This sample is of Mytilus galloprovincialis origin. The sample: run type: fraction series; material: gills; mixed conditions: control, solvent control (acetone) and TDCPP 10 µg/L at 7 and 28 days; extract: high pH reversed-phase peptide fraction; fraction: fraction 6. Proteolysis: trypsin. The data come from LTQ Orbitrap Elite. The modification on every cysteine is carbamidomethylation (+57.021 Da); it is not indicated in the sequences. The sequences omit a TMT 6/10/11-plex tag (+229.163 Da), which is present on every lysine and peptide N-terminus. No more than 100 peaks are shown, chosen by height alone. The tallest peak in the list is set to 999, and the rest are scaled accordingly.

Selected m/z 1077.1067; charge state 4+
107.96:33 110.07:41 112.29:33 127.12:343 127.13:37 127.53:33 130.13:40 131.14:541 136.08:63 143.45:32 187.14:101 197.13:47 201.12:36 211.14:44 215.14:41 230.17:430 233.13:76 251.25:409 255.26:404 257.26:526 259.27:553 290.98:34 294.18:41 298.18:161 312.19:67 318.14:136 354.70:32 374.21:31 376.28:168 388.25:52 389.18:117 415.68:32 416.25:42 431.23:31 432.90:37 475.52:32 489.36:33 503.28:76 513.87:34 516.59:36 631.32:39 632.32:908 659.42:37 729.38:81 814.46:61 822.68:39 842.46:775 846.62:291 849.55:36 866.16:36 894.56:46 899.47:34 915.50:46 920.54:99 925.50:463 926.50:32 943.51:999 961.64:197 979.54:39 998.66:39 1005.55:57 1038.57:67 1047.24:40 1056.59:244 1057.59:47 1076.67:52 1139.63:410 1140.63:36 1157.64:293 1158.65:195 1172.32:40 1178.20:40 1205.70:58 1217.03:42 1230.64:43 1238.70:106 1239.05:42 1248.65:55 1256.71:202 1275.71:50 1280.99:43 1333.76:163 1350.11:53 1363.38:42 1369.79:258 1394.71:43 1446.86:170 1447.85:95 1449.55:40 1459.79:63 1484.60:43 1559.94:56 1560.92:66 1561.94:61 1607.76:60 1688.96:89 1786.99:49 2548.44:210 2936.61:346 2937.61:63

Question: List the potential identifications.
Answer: WSEPLTITVLPYGAPEEFKEILQEDDKIK - 0.99

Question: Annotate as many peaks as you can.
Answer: tag reporter 127.12, tag reporter 127.13, tag reporter 130.13, tag reporter 131.14, immonium Y 136.08, internal-LT-CO 187.14, internal-LT-H2O 197.13, internal-TV 201.12, internal-PL 211.14, internal-LT 215.14, tag ion 230.17, internal-PLT-H2O 294.18, internal-PLT 312.19, internal-PYG 318.14, internal-LPY 374.21, y1+ 376.28, a1+ 388.25, internal-PYGA 389.18, b1+ 416.25, internal-LPYG 431.23, y2+ 489.36, b2+ 503.28, b3+ 632.32, b4+ 729.38, a5+ 814.46, b5+ 842.46, y3+ 846.62, b6-H2O+ 925.50, b6-H2O+ 13C 926.50, b6+ 943.51, y4+ 961.64, y19+++ 979.54, b7-H2O+ 1038.57, b7+ 1056.59, b7+ 13C 1057.59, b8-H2O+ 1139.63, b8-H2O+ 13C 1140.63, b8+ 1157.64, b8+ 13C 1158.65, y6+ 1205.70, b9-H2O+ 1238.70, b9+ 1256.71, b10+ 1369.79, y8+ 1446.86, y8+ 13C 1447.85, y9+ 1559.94, y15+ 2548.44, y19+ 2936.61, y19+ 13C 2937.61

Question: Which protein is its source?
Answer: Phosphoinositide phospholipase C (MGAL_10B063215, A0A8B6GJX6), residues 1041 to 1069.

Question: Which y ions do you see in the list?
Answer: y1, y2, y3, y4, y6, y8, y9, y15 and y19.